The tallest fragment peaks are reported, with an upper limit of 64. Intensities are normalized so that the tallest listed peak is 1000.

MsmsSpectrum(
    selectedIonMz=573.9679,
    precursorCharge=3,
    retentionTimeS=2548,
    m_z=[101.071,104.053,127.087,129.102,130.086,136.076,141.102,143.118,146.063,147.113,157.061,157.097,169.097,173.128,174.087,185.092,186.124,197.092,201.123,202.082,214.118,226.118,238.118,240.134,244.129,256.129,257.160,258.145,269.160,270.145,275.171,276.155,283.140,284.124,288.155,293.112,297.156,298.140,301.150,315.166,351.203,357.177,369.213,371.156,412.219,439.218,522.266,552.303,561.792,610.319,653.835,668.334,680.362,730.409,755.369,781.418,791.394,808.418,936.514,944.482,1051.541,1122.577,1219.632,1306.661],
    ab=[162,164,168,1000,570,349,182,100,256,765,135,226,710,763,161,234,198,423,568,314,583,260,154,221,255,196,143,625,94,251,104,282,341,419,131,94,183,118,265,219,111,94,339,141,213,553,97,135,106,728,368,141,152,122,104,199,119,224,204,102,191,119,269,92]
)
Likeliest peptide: VNSLSPADKQQIYEK
Chance of being right: 0.99
Modifications: none
Formula: C75H122N20O26
Monoisotopic mass: 1718.8839 Da
Error: -1.2 ppm
Bonds covered: 13 of 14
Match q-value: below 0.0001
Residues whose order the peaks leave open: V1-N2
Ion assignments: 129.102 -> y1-H2O | 147.113 -> y1 | 173.128 -> internal SL-CO | 610.319 -> y10²⁺ | 169.097 -> internal PA | 258.145 -> y2-H2O | 214.118 -> b2 | 130.086 -> y1-NH3 | 201.123 -> internal SL | 439.218 -> y3 | 197.092 -> b2-NH3 | 284.124 -> b3-NH3 | 653.835 -> y11²⁺ | 136.076 -> Y immonium | 283.140 -> b3-H2O | 369.213 -> internal LSPA | 202.082 -> internal NS | 276.155 -> y2 | 1219.632 -> y10 | 301.150 -> b3 | 244.129 -> internal DK | 270.145 -> internal SLS-H2O | 185.092 -> internal SP | 157.097 -> internal SP-CO | 808.418 -> y6 | 315.166 -> internal NSL | 412.219 -> internal PADK | 936.514 -> y7 | 186.124 -> a2 | 256.129 -> internal SPA | 1051.541 -> y8 | 297.156 -> internal NSL-H2O | 141.102 -> internal PA-CO | 101.071 -> Q immonium | 174.087 -> internal NS-CO | 238.118 -> internal SPA-H2O | 680.362 -> y5 | 257.160 -> internal KQ | 371.156 -> internal SPAD | 668.334 -> internal PADKQQ | 552.303 -> y4 | 288.155 -> internal SLS | 791.394 -> y6-NH3 | 1122.577 -> y9 | 561.792 -> y9²⁺ | 293.112 -> internal YE | 1306.661 -> y11

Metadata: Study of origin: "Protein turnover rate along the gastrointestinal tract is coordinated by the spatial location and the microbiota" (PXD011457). The sample is from Mus musculus. Recorded for this sample: fraction: SAX fraction pH 11. Digested with trypsin. Peptides were fragmented with HCD.